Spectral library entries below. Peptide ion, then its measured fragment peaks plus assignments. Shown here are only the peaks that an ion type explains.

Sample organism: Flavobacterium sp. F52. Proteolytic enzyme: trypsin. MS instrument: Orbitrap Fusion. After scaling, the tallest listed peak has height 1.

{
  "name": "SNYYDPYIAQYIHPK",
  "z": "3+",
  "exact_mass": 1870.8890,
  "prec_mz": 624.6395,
  "mz": [365.143, 376.151, 381.225, 442.162, 566.807, 615.336, 657.365, 672.846, 768.408, 785.425, 856.464, 886.327, 903.352, 969.549],
  "I": [0.20, 0.24, 0.20, 0.14, 0.11, 0.98, 0.37, 0.17, 0.14, 0.57, 1.00, 0.17, 0.12, 0.15],
  "ann": ["b3", "int. YDP", "y3", "int. YYD", "y9²⁺", "y10²⁺", "y5", "y11²⁺", "y6-NH3", "y6", "y7", "b7-NH3", "b7", "y8"]
}
Chance of being right: 0.90

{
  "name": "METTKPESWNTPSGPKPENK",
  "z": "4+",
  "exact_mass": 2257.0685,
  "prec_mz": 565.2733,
  "mz": [233.098, 314.134, 470.221, 477.252, 487.249, 527.781, 614.256, 666.673, 677.836, 712.400, 721.353, 751.405, 769.416, 825.394, 834.399, 839.424, 856.446, 904.399, 935.485, 953.502, 1054.544],
  "I": [0.18, 0.24, 0.13, 0.40, 0.56, 0.09, 0.12, 0.19, 0.14, 0.08, 0.12, 0.08, 0.32, 0.21, 0.45, 0.09, 0.47, 0.09, 0.08, 1.00, 0.08],
  "ann": ["a2", "int. PES", "y4-NH3", "y9²⁺", "y4", "y10²⁺", "int. PESWN", "y18³⁺", "y12²⁺", "y6", "y13²⁺", "y7-H2O", "y7", "y15-H2O²⁺", "y15²⁺", "y8-NH3", "y8", "b8", "y9-H2O", "y9", "y10"]
}
Chance of being right: 0.99

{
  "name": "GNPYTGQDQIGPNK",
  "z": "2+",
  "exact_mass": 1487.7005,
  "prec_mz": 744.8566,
  "mz": [269.127, 358.206, 362.169, 404.189, 415.159, 415.230, 419.191, 432.186, 515.219, 516.209, 528.315, 533.232, 572.245, 650.316, 650.819, 656.369, 659.323, 707.839, 716.346, 718.317, 735.848, 736.346, 771.397, 882.432, 899.453, 939.453, 956.477, 1057.526, 1220.583, 1317.636],
  "I": [0.03, 0.04, 0.02, 0.05, 0.01, 0.11, 0.01, 0.04, 0.01, 0.06, 0.03, 0.07, 0.01, 0.08, 0.10, 0.03, 1.00, 0.02, 0.01, 0.01, 0.06, 0.10, 0.07, 0.02, 0.02, 0.02, 0.26, 0.16, 0.01, 0.02],
  "ann": ["b3", "y3", "int. PYT", "a4", "b4-NH3", "y4", "int. PYTG", "b4", "b5-H2O", "b5-NH3", "y5", "b5", "b6-H2O", "y12-H2O²⁺", "y12-H2O²⁺ M+1", "y6", "y12²⁺", "y13-NH3²⁺", "y13²⁺", "b7", "prec-H2O²⁺", "prec-NH3²⁺", "y7", "y8-NH3", "y8", "y9-NH3", "y9", "y10", "y11", "y12"]
}
Chance of being right: 0.99

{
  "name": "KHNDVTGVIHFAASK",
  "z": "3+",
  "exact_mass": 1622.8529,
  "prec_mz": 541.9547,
  "mz": [330.677, 387.218, 427.207, 495.227, 499.257, 515.784, 523.285, 535.952, 536.277, 551.288, 565.318, 566.305, 577.268, 594.307, 615.829, 660.343, 679.856, 730.876, 731.379, 739.375, 748.382, 752.368, 773.426, 834.414, 851.434, 929.518, 964.518, 1030.578],
  "I": [0.23, 0.22, 0.15, 0.15, 0.62, 0.10, 1.00, 0.19, 0.23, 0.41, 0.18, 0.12, 0.10, 0.16, 0.10, 0.97, 0.11, 0.14, 0.15, 0.31, 0.52, 0.41, 0.64, 0.12, 0.47, 0.12, 0.22, 0.22],
  "ann": ["y6²⁺", "y7²⁺", "int. HFAA", "b4", "y14³⁺", "y10²⁺", "y5", "prec-H2O³⁺", "prec-NH3³⁺", "b10²⁺", "y11²⁺", "a5", "b5-NH3", "b5", "b11-H2O²⁺", "y6", "y13²⁺", "b14-NH3²⁺", "b14-NH3²⁺ M+1", "b14²⁺", "y14²⁺", "b7", "y7", "b8-NH3", "b8", "y9", "b9", "y10"]
}
Chance of being right: 0.99

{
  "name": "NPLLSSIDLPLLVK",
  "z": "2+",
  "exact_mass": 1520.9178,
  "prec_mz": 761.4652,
  "mz": [212.107, 246.183, 297.190, 308.160, 324.230, 325.186, 359.267, 410.278, 411.262, 420.259, 421.244, 423.295, 438.269, 525.302, 569.403, 594.318, 612.333, 682.484, 704.444, 707.403, 752.455, 797.509, 910.592, 997.633, 1084.657, 1197.741],
  "I": [0.06, 0.06, 0.05, 0.27, 0.09, 0.86, 0.05, 0.19, 0.06, 0.04, 0.20, 0.04, 0.59, 0.30, 0.40, 0.15, 0.04, 0.19, 0.30, 0.05, 0.26, 0.43, 0.23, 0.45, 1.00, 0.31],
  "ann": ["b2", "y2", "a3", "b3-NH3", "int. PLL", "b3", "y3", "a4", "int. PLLS", "b4-H2O", "b4-NH3", "int. PLLV", "b4", "b5", "y5", "b6-H2O", "b6", "y6", "y13²⁺", "b7-H2O", "prec-H2O²⁺", "y7", "y8", "y9", "y10", "y11"]
}
Chance of being right: 0.99